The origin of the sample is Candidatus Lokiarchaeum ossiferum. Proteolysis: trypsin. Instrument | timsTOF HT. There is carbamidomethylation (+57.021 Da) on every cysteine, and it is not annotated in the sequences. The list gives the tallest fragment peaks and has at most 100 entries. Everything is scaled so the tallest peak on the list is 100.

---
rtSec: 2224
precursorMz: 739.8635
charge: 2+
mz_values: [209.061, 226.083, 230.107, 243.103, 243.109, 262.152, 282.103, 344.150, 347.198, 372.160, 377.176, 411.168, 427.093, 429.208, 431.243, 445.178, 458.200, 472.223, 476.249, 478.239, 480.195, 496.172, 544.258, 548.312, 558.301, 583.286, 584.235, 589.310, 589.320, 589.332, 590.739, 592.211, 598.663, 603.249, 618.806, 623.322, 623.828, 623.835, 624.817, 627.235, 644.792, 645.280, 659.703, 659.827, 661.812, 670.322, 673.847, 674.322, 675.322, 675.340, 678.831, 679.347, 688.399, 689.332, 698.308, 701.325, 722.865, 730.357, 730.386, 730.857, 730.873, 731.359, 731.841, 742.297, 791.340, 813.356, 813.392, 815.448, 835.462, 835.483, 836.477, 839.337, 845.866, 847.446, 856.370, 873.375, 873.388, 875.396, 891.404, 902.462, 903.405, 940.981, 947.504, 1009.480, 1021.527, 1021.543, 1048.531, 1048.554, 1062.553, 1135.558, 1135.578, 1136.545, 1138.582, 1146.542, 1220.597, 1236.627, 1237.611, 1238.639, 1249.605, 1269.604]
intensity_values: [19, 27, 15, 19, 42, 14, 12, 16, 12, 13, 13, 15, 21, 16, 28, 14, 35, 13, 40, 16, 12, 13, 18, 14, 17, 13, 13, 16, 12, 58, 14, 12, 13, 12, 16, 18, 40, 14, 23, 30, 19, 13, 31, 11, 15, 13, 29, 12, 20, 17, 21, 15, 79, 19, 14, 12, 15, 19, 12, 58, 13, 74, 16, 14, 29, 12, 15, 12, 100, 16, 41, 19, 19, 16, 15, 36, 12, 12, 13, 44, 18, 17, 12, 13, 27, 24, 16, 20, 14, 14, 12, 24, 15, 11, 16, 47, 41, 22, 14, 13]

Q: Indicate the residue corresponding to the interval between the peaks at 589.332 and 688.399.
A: The gap is 99.067, which matches valine (V), residue mass 99.068.

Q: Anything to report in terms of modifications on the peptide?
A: No, none.

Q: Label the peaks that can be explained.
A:
- b2-17, 226.083
- b2, 243.109
- y2, 262.152
- b3, 344.150
- y3, 377.176
- b4, 458.200
- y4, 476.249
- y5, 589.332
- y11(2+), 618.806
- b6-17, 627.235
- y12-18(2+), 673.847
- y12-17(2+), 674.322
- y6, 688.399
- precursor-18(2+), 730.857
- precursor-17(2+), 731.359
- b7, 791.340
- y7, 835.462
- b8-17, 873.375
- y9, 1021.527
- y10, 1135.578
- y11, 1236.627

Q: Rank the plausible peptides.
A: NQTNGEFVIVDSR
Conf.: 0.99

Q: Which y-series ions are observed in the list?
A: y2, y3, y4, y5, y6, y7, y9, y10 and y11.